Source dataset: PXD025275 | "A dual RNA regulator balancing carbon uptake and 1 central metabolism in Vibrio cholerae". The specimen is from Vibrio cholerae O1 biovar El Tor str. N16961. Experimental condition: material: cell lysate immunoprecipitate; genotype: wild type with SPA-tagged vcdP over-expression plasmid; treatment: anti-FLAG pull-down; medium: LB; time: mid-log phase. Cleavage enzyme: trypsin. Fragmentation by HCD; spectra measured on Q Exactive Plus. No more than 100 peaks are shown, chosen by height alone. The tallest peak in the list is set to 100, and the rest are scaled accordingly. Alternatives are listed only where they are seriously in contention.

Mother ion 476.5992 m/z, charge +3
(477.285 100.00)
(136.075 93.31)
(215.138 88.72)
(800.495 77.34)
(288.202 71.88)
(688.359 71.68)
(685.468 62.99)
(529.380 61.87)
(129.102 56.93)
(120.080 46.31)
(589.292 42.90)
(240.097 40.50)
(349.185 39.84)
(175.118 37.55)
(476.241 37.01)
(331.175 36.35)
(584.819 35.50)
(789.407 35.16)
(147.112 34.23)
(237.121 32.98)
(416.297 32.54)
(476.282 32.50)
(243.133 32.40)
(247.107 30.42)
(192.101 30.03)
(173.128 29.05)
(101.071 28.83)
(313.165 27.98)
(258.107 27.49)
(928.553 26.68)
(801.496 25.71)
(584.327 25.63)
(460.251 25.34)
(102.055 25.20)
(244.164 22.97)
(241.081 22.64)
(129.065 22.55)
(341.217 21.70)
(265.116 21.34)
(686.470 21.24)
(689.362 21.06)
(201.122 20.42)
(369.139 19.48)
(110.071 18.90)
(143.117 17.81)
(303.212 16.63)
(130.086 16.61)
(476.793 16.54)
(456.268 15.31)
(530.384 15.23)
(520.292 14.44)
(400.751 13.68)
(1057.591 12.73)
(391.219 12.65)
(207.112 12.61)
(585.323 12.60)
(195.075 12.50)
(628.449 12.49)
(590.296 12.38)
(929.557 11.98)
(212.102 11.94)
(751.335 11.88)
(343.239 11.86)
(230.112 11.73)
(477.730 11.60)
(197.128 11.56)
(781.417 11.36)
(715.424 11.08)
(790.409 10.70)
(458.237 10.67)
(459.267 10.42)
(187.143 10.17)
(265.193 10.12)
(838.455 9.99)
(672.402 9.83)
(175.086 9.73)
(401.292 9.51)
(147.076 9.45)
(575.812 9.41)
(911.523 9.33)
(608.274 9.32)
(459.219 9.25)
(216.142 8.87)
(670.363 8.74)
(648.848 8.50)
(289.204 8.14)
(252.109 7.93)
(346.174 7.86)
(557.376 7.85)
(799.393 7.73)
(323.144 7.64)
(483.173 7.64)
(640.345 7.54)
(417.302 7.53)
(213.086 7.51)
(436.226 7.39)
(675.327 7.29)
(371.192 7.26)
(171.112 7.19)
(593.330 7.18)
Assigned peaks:
y(1) +K	147.112
y(2) +R	303.212
y(3) +L	416.297
y(4) +L	529.380
y(4)^2+	265.193
y(5) +V	628.449
y(6) +G	685.468
y(6)^2+	343.239
y(7) +N(+0.98)	800.495
y(7)^2+	400.751
y(8) +Q	928.553
y(9) +E	1057.591
y(10)^2+ +Q	593.330
b(2) +LE	243.133
b(3) +Q	371.192
y(1)-H2O	129.102
y(1)-NH3	130.086
y(8)-NH3	911.523
y(8)-NH3^2+	456.268
y(9)-H2O^2+	520.292
y(10)-H2O^2+	584.327
y(10)-NH3^2+	584.819
y(11)-H2O^2+	648.848
a(2)	215.138
Q immonium	101.071
E immonium	102.055
a(2) isotope	216.142
y(3) isotope	417.302
y(4) isotope	530.384
y(10)-NH3^2+ isotope	585.323
y(6) isotope	686.470
y(7) isotope	801.496
y(8) isotope	929.557
Hits:
1. LEQEQN(+0.98)GVLLRK: very strong, 99%
Chemical formula: C61H106N18O21
Bonds covered: 10 of 11
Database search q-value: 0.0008
Organism: Vibrio cholerae